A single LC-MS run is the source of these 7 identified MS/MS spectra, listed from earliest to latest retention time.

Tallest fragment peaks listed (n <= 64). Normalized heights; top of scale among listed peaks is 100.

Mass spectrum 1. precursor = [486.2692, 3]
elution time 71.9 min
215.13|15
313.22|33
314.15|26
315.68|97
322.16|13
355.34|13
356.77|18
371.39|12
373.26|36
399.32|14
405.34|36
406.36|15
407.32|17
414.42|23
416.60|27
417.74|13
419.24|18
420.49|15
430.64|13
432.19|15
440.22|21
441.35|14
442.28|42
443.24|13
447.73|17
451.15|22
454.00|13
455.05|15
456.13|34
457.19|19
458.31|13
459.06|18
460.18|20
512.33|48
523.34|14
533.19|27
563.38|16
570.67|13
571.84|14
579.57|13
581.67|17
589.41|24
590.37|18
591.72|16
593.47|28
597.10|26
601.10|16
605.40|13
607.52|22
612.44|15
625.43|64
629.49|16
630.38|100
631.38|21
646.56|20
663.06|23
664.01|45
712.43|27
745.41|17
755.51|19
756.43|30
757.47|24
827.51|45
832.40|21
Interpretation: RLEILSDPNFPR, probability 0.99
Ion assignments:
215.13|15 (?)
313.22|33 (b5^2+)
314.15|26 (?)
315.68|97 (y5^2+)
322.16|13 (?)
355.34|13 (?)
356.77|18 (b6^2+)
371.39|12 (?)
373.26|36 (y6^2+)
399.32|14 (b3)
405.34|36 (b7-18^2+)
406.36|15 (?)
407.32|17 (?)
414.42|23 (b7^2+)
416.60|27 (?)
417.74|13 (?)
419.24|18 (y3)
420.49|15 (?)
430.64|13 (?)
432.19|15 (?)
440.22|21 (?)
441.35|14 (?)
442.28|42 (?)
443.24|13 (?)
447.73|17 (?)
451.15|22 (?)
454.00|13 (?)
455.05|15 (?)
456.13|34 (?)
457.19|19 (?)
458.31|13 (?)
459.06|18 (?)
460.18|20 (?)
512.33|48 (b4)
523.34|14 (?)
533.19|27 (y4)
563.38|16 (?)
570.67|13 (?)
571.84|14 (?)
579.57|13 (?)
581.67|17 (?)
589.41|24 (?)
590.37|18 (?)
591.72|16 (?)
593.47|28 (b10^2+)
597.10|26 (?)
601.10|16 (?)
605.40|13 (?)
607.52|22 (?)
612.44|15 (?)
625.43|64 (b5)
629.49|16 (?)
630.38|100 (y5)
631.38|21 (y5 iso1)
646.56|20 (?)
663.06|23 (?)
664.01|45 (?)
712.43|27 (b6)
745.41|17 (y6)
755.51|19 (?)
756.43|30 (?)
757.47|24 (?)
827.51|45 (b7)
832.40|21 (y7)

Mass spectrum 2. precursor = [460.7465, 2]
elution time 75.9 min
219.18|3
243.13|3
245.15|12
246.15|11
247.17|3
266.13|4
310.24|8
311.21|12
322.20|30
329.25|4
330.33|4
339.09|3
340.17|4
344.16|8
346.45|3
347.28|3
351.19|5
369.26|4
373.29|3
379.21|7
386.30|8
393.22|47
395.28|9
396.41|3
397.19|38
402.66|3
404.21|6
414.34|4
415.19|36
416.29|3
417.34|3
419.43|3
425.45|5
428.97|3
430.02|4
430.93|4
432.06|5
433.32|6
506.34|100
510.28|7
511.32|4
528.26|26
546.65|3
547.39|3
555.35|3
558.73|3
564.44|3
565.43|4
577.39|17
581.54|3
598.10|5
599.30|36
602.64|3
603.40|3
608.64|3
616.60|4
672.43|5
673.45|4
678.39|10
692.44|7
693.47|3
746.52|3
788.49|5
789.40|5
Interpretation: (ac)-AETAIAFR, probability 0.99
Ion assignments:
219.18|3 (?)
243.13|3 (b2)
245.15|12 (?)
246.15|11 (?)
247.17|3 (?)
266.13|4 (?)
310.24|8 (?)
311.21|12 (?)
322.20|30 (y2)
329.25|4 (?)
330.33|4 (?)
339.09|3 (?)
340.17|4 (?)
344.16|8 (b3)
346.45|3 (?)
347.28|3 (?)
351.19|5 (?)
369.26|4 (?)
373.29|3 (?)
379.21|7 (?)
386.30|8 (?)
393.22|47 (y3)
395.28|9 (y7-18^2+)
396.41|3 (?)
397.19|38 (b4-18)
402.66|3 (?)
404.21|6 (?)
414.34|4 (?)
415.19|36 (b4)
416.29|3 (b4 iso1)
417.34|3 (?)
419.43|3 (?)
425.45|5 (?)
428.97|3 (?)
430.02|4 (?)
430.93|4 (?)
432.06|5 (?)
433.32|6 (?)
506.34|100 (y4)
510.28|7 (b5-18)
511.32|4 (?)
528.26|26 (b5)
546.65|3 (?)
547.39|3 (?)
555.35|3 (?)
558.73|3 (?)
564.44|3 (?)
565.43|4 (?)
577.39|17 (y5)
581.54|3 (?)
598.10|5 (?)
599.30|36 (b6)
602.64|3 (?)
603.40|3 (?)
608.64|3 (?)
616.60|4 (?)
672.43|5 (?)
673.45|4 (?)
678.39|10 (y6)
692.44|7 (?)
693.47|3 (?)
746.52|3 (?)
788.49|5 (?)
789.40|5 (y7-18)

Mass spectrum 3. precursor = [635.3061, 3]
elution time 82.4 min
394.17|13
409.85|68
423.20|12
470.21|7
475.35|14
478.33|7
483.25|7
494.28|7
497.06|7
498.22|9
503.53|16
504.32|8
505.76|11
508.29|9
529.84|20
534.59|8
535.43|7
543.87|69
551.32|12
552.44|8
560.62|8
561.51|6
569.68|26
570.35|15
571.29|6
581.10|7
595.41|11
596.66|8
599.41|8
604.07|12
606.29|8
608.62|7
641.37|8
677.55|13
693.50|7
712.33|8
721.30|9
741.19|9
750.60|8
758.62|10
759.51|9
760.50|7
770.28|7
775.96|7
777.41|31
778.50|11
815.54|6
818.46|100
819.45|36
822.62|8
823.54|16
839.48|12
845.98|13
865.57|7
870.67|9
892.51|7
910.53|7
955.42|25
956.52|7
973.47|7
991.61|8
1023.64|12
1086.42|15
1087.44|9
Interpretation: HMGMIAADQMPGLQFTR, probability 0.99
Ion assignments:
394.17|13 (?)
409.85|68 (y7^2+)
423.20|12 (y3)
470.21|7 (?)
475.35|14 (y8^2+)
478.33|7 (b9^2+)
483.25|7 (?)
494.28|7 (?)
497.06|7 (?)
498.22|9 (?)
503.53|16 (?)
504.32|8 (?)
505.76|11 (?)
508.29|9 (?)
529.84|20 (?)
534.59|8 (?)
535.43|7 (?)
543.87|69 (b10^2+)
551.32|12 (y4)
552.44|8 (?)
560.62|8 (?)
561.51|6 (?)
569.68|26 (?)
570.35|15 (b5)
571.29|6 (b5 iso1)
581.10|7 (?)
595.41|11 (?)
596.66|8 (?)
599.41|8 (?)
604.07|12 (?)
606.29|8 (?)
608.62|7 (?)
641.37|8 (b6)
677.55|13 (b13^2+)
693.50|7 (?)
712.33|8 (b7)
721.30|9 (y6)
741.19|9 (?)
750.60|8 (?)
758.62|10 (?)
759.51|9 (?)
760.50|7 (?)
770.28|7 (?)
775.96|7 (?)
777.41|31 (?)
778.50|11 (?)
815.54|6 (?)
818.46|100 (y7)
819.45|36 (y7 iso1)
822.62|8 (?)
823.54|16 (?)
839.48|12 (?)
845.98|13 (?)
865.57|7 (b16^2+)
870.67|9 (?)
892.51|7 (?)
910.53|7 (?)
955.42|25 (b9)
956.52|7 (b9 iso1)
973.47|7 (?)
991.61|8 (?)
1023.64|12 (?)
1086.42|15 (b10)
1087.44|9 (b10 iso1)

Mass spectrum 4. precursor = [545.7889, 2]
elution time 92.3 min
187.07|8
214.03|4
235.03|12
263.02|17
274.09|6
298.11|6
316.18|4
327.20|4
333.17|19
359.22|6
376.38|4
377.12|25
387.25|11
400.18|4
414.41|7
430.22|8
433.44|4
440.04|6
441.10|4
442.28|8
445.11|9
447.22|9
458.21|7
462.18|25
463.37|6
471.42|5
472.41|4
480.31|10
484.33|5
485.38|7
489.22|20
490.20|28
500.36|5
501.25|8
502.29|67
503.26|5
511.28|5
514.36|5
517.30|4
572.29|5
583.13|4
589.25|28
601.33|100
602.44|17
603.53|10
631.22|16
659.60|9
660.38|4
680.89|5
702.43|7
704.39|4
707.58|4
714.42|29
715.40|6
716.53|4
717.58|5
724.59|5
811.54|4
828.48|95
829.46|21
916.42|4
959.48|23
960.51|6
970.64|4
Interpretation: MMNIVDLVR, probability 0.99
Ion assignments:
187.07|8 (?)
214.03|4 (?)
235.03|12 (a2)
263.02|17 (b2)
274.09|6 (y2)
298.11|6 (?)
316.18|4 (?)
327.20|4 (?)
333.17|19 (?)
359.22|6 (b3-18)
376.38|4 (?)
377.12|25 (b3)
387.25|11 (y3)
400.18|4 (?)
414.41|7 (?)
430.22|8 (?)
433.44|4 (?)
440.04|6 (?)
441.10|4 (?)
442.28|8 (?)
445.11|9 (?)
447.22|9 (?)
458.21|7 (?)
462.18|25 (a4)
463.37|6 (?)
471.42|5 (?)
472.41|4 (?)
480.31|10 (y8^2+)
484.33|5 (y4-18)
485.38|7 (?)
489.22|20 (?)
490.20|28 (b4)
500.36|5 (?)
501.25|8 (?)
502.29|67 (y4)
503.26|5 (y4 iso1)
511.28|5 (?)
514.36|5 (?)
517.30|4 (?)
572.29|5 (b5-17)
583.13|4 (?)
589.25|28 (b5)
601.33|100 (y5)
602.44|17 (y5 iso1)
603.53|10 (?)
631.22|16 (?)
659.60|9 (?)
660.38|4 (?)
680.89|5 (?)
702.43|7 (?)
704.39|4 (b6)
707.58|4 (?)
714.42|29 (y6)
715.40|6 (y6 iso1)
716.53|4 (?)
717.58|5 (?)
724.59|5 (?)
811.54|4 (y7-17)
828.48|95 (y7)
829.46|21 (y7 iso1)
916.42|4 (b8)
959.48|23 (y8)
960.51|6 (y8 iso1)
970.64|4 (?)

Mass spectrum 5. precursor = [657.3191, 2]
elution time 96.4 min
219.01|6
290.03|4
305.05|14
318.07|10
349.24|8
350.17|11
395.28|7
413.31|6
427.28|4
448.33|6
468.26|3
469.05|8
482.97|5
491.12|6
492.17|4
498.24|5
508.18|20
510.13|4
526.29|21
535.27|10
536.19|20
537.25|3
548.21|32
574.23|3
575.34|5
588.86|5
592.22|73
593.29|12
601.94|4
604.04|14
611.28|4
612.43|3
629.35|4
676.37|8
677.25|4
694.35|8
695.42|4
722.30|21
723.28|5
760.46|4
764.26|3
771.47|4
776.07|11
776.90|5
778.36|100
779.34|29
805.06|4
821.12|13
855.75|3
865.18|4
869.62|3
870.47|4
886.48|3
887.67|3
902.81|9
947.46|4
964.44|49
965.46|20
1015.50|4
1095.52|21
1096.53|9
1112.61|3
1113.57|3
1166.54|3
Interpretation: FAMWWGSVTTK, probability 0.99
Ion assignments:
219.01|6 (b2)
290.03|4 (?)
305.05|14 (?)
318.07|10 (?)
349.24|8 (y3)
350.17|11 (b3)
395.28|7 (?)
413.31|6 (?)
427.28|4 (?)
448.33|6 (y4)
468.26|3 (?)
469.05|8 (?)
482.97|5 (?)
491.12|6 (?)
492.17|4 (?)
498.24|5 (?)
508.18|20 (a4)
510.13|4 (?)
526.29|21 (?)
535.27|10 (y5)
536.19|20 (b4)
537.25|3 (b4 iso1)
548.21|32 (y9^2+)
574.23|3 (y6-18)
575.34|5 (?)
588.86|5 (?)
592.22|73 (y6)
593.29|12 (y6 iso1)
601.94|4 (?)
604.04|14 (?)
611.28|4 (?)
612.43|3 (?)
629.35|4 (?)
676.37|8 (?)
677.25|4 (?)
694.35|8 (a5)
695.42|4 (?)
722.30|21 (b5)
723.28|5 (b5 iso1)
760.46|4 (y7-18)
764.26|3 (?)
771.47|4 (?)
776.07|11 (?)
776.90|5 (?)
778.36|100 (y7)
779.34|29 (b6)
805.06|4 (?)
821.12|13 (?)
855.75|3 (?)
865.18|4 (?)
869.62|3 (?)
870.47|4 (?)
886.48|3 (?)
887.67|3 (?)
902.81|9 (?)
947.46|4 (?)
964.44|49 (y8)
965.46|20 (b8)
1015.50|4 (?)
1095.52|21 (y9)
1096.53|9 (y9 iso1)
1112.61|3 (?)
1113.57|3 (?)
1166.54|3 (y10)

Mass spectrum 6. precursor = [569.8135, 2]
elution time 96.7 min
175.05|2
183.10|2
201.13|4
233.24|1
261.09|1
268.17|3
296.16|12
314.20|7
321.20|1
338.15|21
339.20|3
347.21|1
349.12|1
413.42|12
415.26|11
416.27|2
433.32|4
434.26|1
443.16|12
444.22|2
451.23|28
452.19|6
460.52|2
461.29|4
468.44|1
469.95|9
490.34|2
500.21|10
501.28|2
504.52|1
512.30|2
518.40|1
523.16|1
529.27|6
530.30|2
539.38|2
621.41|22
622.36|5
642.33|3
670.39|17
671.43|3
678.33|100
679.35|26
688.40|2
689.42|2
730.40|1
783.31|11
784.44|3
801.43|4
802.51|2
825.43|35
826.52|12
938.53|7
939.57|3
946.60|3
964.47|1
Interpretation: EALFGGLLYR, probability 0.99
Ion assignments:
175.05|2 (?)
183.10|2 (b2-18)
201.13|4 (b2)
233.24|1 (?)
261.09|1 (?)
268.17|3 (?)
296.16|12 (b3-18)
314.20|7 (b3)
321.20|1 (?)
338.15|21 (y2)
339.20|3 (?)
347.21|1 (?)
349.12|1 (?)
413.42|12 (y7^2+)
415.26|11 (?)
416.27|2 (?)
433.32|4 (?)
434.26|1 (?)
443.16|12 (b4-18)
444.22|2 (b4-18 iso1)
451.23|28 (y3)
452.19|6 (y3 iso1)
460.52|2 (?)
461.29|4 (b4)
468.44|1 (?)
469.95|9 (y8^2+)
490.34|2 (?)
500.21|10 (b5-18)
501.28|2 (b5-18 iso1)
504.52|1 (?)
512.30|2 (?)
518.40|1 (?)
523.16|1 (?)
529.27|6 (?)
530.30|2 (?)
539.38|2 (?)
621.41|22 (y5)
622.36|5 (y5 iso1)
642.33|3 (?)
670.39|17 (b7-18)
671.43|3 (b7-18 iso1)
678.33|100 (y6)
679.35|26 (y6 iso1)
688.40|2 (b7)
689.42|2 (?)
730.40|1 (?)
783.31|11 (b8-18)
784.44|3 (?)
801.43|4 (b8)
802.51|2 (b8 iso1)
825.43|35 (y7)
826.52|12 (y7 iso1)
938.53|7 (y8)
939.57|3 (y8 iso1)
946.60|3 (b9-18)
964.47|1 (b9)

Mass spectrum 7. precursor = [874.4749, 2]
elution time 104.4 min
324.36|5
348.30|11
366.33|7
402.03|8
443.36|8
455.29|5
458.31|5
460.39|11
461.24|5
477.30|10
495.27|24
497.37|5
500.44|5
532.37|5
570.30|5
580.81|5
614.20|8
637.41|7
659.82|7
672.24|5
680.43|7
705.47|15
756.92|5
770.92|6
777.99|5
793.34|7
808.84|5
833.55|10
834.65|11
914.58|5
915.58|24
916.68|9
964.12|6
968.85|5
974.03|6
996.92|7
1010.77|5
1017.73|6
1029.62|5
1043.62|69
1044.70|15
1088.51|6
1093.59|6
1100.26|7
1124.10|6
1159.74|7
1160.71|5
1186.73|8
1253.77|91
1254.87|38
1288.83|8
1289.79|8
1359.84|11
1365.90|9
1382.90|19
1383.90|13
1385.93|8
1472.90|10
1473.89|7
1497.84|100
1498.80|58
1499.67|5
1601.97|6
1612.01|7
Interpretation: HIDEPLPILMEAIEK, probability 0.90
Ion assignments:
324.36|5 (?)
348.30|11 (b3-18)
366.33|7 (b3)
402.03|8 (?)
443.36|8 (y4-17)
455.29|5 (?)
458.31|5 (?)
460.39|11 (y4)
461.24|5 (y4 iso1)
477.30|10 (b4-18)
495.27|24 (b4)
497.37|5 (?)
500.44|5 (?)
532.37|5 (?)
570.30|5 (?)
580.81|5 (?)
614.20|8 (?)
637.41|7 (?)
659.82|7 (?)
672.24|5 (?)
680.43|7 (?)
705.47|15 (b6)
756.92|5 (?)
770.92|6 (?)
777.99|5 (?)
793.34|7 (?)
808.84|5 (?)
833.55|10 (y7)
834.65|11 (?)
914.58|5 (?)
915.58|24 (b8)
916.68|9 (b8 iso1)
964.12|6 (?)
968.85|5 (?)
974.03|6 (?)
996.92|7 (?)
1010.77|5 (b9-18)
1017.73|6 (?)
1029.62|5 (?)
1043.62|69 (y9)
1044.70|15 (y9 iso1)
1088.51|6 (?)
1093.59|6 (?)
1100.26|7 (?)
1124.10|6 (?)
1159.74|7 (b10)
1160.71|5 (b10 iso1)
1186.73|8 (?)
1253.77|91 (y11)
1254.87|38 (y11 iso1)
1288.83|8 (b11)
1289.79|8 (?)
1359.84|11 (b12)
1365.90|9 (y12-17)
1382.90|19 (y12)
1383.90|13 (y12 iso1)
1385.93|8 (?)
1472.90|10 (b13)
1473.89|7 (b13 iso1)
1497.84|100 (y13)
1498.80|58 (y13 iso1)
1499.67|5 (?)
1601.97|6 (b14)
1612.01|7 (?)

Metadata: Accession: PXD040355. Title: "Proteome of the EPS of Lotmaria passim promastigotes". Late-log promastigotes were incubated 16 h in serum-free BHT. The supernatant was filtered and ultracentrifuged at 100,000 x g. The pellet was concentrated by short SDS-PAGE, in-gel trypsin digested, desalted on C18, and analysed by reversed-phase LC-MS/MS on an LTQ Orbitrap Velos. Conditions of this sample: organism: Lotmaria passim; material: extracellular polymeric substances with extracellular vesicles from promastigotes; time: late-log phase; extract: 100,000 x g ultracentrifugation pellet, in-gel trypsin digest. Proteolysis was carried out with trypsin. MS instrument: LTQ Orbitrap Velos | fragmentation: CID. The fragment scans are low resolution (about ±0.5 m/z).